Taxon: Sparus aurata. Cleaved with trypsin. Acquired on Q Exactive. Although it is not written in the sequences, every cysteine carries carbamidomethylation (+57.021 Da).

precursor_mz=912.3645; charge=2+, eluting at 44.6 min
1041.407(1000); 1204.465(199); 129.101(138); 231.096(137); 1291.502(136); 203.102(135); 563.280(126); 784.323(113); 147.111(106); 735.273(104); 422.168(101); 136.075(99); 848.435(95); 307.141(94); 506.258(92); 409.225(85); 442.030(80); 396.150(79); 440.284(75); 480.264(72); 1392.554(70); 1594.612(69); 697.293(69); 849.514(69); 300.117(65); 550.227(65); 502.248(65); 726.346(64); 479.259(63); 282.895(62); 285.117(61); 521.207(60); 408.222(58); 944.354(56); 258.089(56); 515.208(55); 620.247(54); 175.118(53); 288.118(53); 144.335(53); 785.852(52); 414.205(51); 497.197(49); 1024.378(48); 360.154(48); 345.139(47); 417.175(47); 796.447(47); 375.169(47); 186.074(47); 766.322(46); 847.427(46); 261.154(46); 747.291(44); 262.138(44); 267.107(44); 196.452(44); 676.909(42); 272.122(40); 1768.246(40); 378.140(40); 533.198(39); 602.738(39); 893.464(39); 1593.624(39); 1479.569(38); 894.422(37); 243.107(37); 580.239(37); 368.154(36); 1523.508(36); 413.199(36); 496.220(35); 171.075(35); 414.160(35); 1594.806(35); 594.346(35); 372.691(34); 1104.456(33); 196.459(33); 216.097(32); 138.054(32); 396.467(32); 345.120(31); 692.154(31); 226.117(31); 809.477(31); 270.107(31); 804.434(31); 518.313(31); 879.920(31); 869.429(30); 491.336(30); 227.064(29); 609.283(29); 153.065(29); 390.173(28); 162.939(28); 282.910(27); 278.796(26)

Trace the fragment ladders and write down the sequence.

Precursor: m/z 912.3645; charge: 2+; neutral mass: 1822.714 Da.

y series | from C-terminus | start H2O + H+ (19.018):
y1 147.111: +128.093 = K
y2 307.141: +160.030 = C(+57.02)
y3 422.168: +115.027 = D
y4 550.227: +128.059 = Q
y5 697.293: +147.066 = F
y6 784.323: +87.030 = S
y7 944.354: +160.031 = C(+57.02)
y8 1041.407: +97.053 = P
y9 1204.465: +163.058 = Y
y10 1291.502: +87.037 = S
y11 1392.554: +101.052 = T
y12 1479.569: +87.015 = S
y? 1593.624: +114.055 = perhaps N, or G + G
What is left from the last y ion to MH+: 230.10 = a gap consistent with E + T, or M + V

Beginning at a proton (1.007), read the b ions from the N-terminus:
b2 231.096: +230.089 = a gap consistent with E + T
b3 288.118: +57.022 = G
b4 345.139: +57.021 = G
b? 620.247: +275.108 = a gap consistent with F + Q, or M(+15.99) + Q

That gives {230.089}GGSTSYPCSFQDCK; these steps do not settle the rest.

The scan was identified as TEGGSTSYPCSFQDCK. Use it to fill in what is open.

The gap of 230.089 is TE, calculated 230.090.
Total: 1822.714 Da calculated, 1822.714 Da from the precursor.

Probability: 99%
Peak annotations: {"y1-H2O": 129.10, "Imm-Y": 136.08, "y1": 147.11, "a2": 203.10, "b2": 231.10, "int(PC)": 258.09, "b3-H2O": 270.11, "b3": 288.12, "y2": 307.14, "int(PCS)": 345.12, "b4": 345.14, "b5-H2O": 414.16, "y3": 422.17, "b6-H2O": 515.21, "y8²⁺": 521.21, "y4-NH3": 533.20, "y4": 550.23, "y9²⁺": 602.74, "b7": 620.25, "y5": 697.29, "int(PCSFQD)": 735.27, "y6-H2O": 766.32, "y6": 784.32, "y7": 944.35, "y8-NH3": 1024.38, "y8": 1041.41, "y9": 1204.47, "y10": 1291.50, "y11": 1392.55, "y12": 1479.57, "y14": 1593.62}